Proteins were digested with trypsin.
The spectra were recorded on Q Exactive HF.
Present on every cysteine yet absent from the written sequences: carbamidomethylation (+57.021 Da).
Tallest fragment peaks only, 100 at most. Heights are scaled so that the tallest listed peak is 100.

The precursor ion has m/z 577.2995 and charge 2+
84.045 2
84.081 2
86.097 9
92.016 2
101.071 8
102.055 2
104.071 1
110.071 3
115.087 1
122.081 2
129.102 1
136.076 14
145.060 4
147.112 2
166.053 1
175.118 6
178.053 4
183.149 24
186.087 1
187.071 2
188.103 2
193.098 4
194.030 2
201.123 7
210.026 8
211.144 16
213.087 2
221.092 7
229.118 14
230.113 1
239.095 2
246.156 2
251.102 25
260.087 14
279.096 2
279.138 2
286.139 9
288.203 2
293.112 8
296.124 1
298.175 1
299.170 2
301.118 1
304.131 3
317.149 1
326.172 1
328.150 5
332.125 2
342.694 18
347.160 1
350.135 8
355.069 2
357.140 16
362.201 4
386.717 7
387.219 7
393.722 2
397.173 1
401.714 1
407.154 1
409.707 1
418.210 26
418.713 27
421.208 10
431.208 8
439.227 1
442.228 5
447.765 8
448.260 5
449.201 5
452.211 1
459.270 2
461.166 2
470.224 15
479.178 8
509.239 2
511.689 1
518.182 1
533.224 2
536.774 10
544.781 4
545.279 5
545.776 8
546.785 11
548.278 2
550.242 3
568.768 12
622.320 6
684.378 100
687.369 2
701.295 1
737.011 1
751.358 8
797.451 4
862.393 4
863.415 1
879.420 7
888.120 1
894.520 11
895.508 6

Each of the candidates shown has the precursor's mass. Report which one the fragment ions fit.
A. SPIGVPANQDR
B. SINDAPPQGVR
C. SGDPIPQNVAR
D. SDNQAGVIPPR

C. b and y ions matched: 3 for A, 3 for B, 12 for C and 1 for D.

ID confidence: almost certain
Peak annotations:
  175.12 y1
  246.16 y2
  459.27 y4
  684.38 y6
  342.69 y6++
  797.45 y7
  894.52 y8
  447.77 y8++
  145.06 b2
  260.09 b3
  357.14 b4
  470.22 b5
  452.21 b5-H2O
  442.23 a5
  326.17 internal DPI
  439.23 internal PQNV
  84.05 imm(Q-NH3)
  86.10 imm(L/I)
  101.07 imm(Q)